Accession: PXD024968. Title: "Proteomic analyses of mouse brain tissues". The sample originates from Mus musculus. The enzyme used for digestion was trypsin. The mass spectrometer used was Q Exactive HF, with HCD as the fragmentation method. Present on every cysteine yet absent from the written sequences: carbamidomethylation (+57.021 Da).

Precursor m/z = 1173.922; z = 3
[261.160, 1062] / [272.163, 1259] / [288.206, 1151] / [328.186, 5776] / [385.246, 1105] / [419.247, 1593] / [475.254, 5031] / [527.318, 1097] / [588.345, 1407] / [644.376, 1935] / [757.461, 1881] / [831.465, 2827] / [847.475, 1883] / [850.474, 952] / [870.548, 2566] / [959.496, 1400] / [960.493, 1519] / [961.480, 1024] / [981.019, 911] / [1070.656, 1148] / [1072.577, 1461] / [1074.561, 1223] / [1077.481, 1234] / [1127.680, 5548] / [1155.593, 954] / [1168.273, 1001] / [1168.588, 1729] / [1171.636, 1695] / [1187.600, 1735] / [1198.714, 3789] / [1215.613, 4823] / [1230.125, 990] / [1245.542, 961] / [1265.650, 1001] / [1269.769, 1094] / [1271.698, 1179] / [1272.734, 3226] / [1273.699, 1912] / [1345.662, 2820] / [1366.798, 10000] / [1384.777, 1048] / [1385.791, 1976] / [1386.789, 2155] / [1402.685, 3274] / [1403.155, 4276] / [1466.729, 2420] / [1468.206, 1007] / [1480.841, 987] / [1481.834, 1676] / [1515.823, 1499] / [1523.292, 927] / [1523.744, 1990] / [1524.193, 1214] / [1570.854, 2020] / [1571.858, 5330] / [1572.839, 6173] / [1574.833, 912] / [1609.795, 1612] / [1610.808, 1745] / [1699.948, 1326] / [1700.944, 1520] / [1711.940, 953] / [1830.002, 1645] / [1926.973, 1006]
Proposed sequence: DVLFLKDCVGPEVENACANPAAGTVILLENLR with a sodium ion in place of a proton (+21.982 Da); the site is not settled
Estimated probability: 0.90
From protein: Phosphoglycerate kinase 1 (Pgk1, P09411)
Location: 92-123
Species: Mus musculus
Neutral mass: 3518.744 Da
Peak annotations: [(261.160, "internal LF"), (288.206, "y2+"), (328.186, "b3+"), (475.254, "b4+"), (527.318, "y9-NH3++"), (588.345, "b5+"), (644.376, "y5+"), (757.461, "y6+"), (831.465, "b7+"), (847.475, "y16-H2O++"), (870.548, "y7+"), (1070.656, "y9+"), (1077.481, "b19++"), (1127.680, "y10+"), (1168.273, "parent-NH3+++"), (1198.714, "y11+"), (1215.613, "y23++"), (1269.769, "y12+"), (1366.798, "y13+"), (1402.685, "y26++"), (1466.729, "y27++"), (1480.841, "y14+"), (1481.834, "y14+ 13C"), (1523.292, "y28++"), (1711.940, "y16+")]